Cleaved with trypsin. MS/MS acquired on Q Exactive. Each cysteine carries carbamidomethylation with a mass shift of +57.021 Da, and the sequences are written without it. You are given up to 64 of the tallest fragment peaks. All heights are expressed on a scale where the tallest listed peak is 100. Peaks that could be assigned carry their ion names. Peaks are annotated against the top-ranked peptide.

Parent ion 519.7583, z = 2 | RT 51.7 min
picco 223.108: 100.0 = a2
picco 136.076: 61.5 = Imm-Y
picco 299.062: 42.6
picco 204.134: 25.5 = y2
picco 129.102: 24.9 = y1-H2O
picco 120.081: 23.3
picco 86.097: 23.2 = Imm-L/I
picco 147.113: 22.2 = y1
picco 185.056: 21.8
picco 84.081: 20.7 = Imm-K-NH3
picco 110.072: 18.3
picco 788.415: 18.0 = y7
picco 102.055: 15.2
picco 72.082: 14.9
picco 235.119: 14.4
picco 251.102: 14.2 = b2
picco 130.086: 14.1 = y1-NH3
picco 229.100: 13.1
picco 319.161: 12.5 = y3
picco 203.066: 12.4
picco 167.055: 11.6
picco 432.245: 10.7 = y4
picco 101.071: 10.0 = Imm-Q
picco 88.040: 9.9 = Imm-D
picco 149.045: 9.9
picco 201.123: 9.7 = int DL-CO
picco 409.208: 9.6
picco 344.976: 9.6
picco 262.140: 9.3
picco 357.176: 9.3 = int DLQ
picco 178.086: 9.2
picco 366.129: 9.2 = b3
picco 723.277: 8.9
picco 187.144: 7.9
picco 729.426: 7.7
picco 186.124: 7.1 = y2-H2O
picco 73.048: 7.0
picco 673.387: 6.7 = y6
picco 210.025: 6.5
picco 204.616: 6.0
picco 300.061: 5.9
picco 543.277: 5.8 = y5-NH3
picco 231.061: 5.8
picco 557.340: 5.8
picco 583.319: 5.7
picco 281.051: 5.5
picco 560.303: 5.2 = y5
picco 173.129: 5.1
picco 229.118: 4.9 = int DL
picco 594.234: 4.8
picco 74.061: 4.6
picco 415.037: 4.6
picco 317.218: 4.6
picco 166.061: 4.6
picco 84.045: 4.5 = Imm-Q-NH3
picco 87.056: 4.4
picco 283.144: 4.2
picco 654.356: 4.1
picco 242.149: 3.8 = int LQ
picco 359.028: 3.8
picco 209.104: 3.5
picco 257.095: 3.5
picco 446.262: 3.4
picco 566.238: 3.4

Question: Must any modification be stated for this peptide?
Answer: Nope.

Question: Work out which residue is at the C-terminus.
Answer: Lysine, written K.

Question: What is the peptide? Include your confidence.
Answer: SYDLQLDGK - very strong

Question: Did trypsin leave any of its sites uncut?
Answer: Count: 0.

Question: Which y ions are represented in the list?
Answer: y1, y2, y3, y4, y5, y6 and y7.

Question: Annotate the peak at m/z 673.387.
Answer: The peak at m/z 673.387 comes from y6, that is, the last 6 residues (LQLDGK), charge 1+.

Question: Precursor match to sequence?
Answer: Theoretical m/z 519.7587; mass error -0.9 ppm.